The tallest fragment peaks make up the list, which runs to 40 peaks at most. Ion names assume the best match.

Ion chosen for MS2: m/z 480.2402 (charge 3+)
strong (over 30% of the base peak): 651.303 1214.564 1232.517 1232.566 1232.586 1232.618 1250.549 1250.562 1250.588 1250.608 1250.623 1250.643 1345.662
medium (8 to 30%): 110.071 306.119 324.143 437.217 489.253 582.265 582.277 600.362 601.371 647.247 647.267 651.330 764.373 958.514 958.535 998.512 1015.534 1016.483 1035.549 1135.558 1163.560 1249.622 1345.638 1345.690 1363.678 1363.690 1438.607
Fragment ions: 437.217 = b4+ | 651.303 = b6+ | 1016.483 = b9+ | 1163.560 = b10+ | 582.277 = b10++ | 1250.588 = b11+ | 1363.678 = b12+ | 306.119 = b3-H2O+ | 1232.566 = b11-H2O+ | 1345.662 = b12-H2O+ | 1135.558 = a10+ | 110.071 = imm(H)
ID: EGHIVDIHDFSLG
Certainty: 0.99
Modified residues: none; Formula: C64H95N17O21; Monoisotopic mass: 1437.6888 Da; Intensity explained: 29%; Backbone bonds with an ion: 6 of 12; Protein match: CD109 antigen (CD109, Q6YHK3); Species: Homo sapiens; Order taken from the database: E1-I4, V5-D6, I7-D9

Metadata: The sample originates from Homo sapiens. Sample conditions: run type: fraction series; strain: IHW09063; material: HLA-homozygous B lymphoblastoid cells; medium: RPMI with 15% fetal bovine serum and sodium pyruvate; extract: HLA-DQ-bound peptides (SPVL3 antibody affinity eluate); fraction: RP-HPLC fraction 22. Digestion: none; peptides measured without protease treatment. Data acquired on TripleTOF 5600.